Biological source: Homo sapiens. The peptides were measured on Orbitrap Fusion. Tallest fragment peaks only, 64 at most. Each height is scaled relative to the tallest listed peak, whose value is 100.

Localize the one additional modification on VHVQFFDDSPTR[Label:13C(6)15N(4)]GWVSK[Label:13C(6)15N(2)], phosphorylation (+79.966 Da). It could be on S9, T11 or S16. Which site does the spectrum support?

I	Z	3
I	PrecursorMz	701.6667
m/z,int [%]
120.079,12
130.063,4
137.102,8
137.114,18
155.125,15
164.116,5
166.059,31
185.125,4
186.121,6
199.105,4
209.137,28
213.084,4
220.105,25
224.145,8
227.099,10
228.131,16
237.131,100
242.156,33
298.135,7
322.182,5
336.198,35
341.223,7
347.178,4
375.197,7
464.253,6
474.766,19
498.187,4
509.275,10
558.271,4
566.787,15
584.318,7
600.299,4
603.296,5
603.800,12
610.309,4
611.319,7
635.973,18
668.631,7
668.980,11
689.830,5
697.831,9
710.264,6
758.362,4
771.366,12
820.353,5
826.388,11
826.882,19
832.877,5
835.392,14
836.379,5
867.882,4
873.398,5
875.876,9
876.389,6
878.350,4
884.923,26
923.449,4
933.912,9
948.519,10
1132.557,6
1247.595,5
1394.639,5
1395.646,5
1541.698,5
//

The peptide is VHVQFFDDS[Phospho]PTR[Label:13C(6)15N(4)]GWVSK[Label:13C(6)15N(2)]; the site is S9. The evidence from y8^2+ at 474.766 and y8 at 948.519 fits S9 and not T11. Agreement with y2 at 242.156, y8^2+ at 474.766 and y8 at 948.519 is found for S9 but not for S16.

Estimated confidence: confident
Annotation: 120.079 = Imm-F | 137.114 = y1-18 | 155.125 = y1 | 199.105 = int PT | 209.137 = a2 | 224.145 = y2-18 | 228.131 = int VQ | 237.131 = b2 | 242.156 = y2 | 336.198 = b3 | 341.223 = y3 | 375.197 = int VQF | 464.253 = b4 | 474.766 = y8^2+ | 509.275 = y9-98^2+ | 566.787 = y10-98^2+ | 584.318 = y5 | 611.319 = b5 | 668.631 = y16^3+ | 697.831 = y12-98^2+ | 771.366 = y13-98^2+ | 820.353 = y13^2+ | 832.877 = b14-98^2+ | 835.392 = y14-98^2+ | 875.876 = y14-17^2+ | 876.389 = y14-17^2+ isotope | 884.923 = y15-98^2+ | 933.912 = y15^2+ | 948.519 = y8 | 1132.557 = y10-98 | 1247.595 = y11-98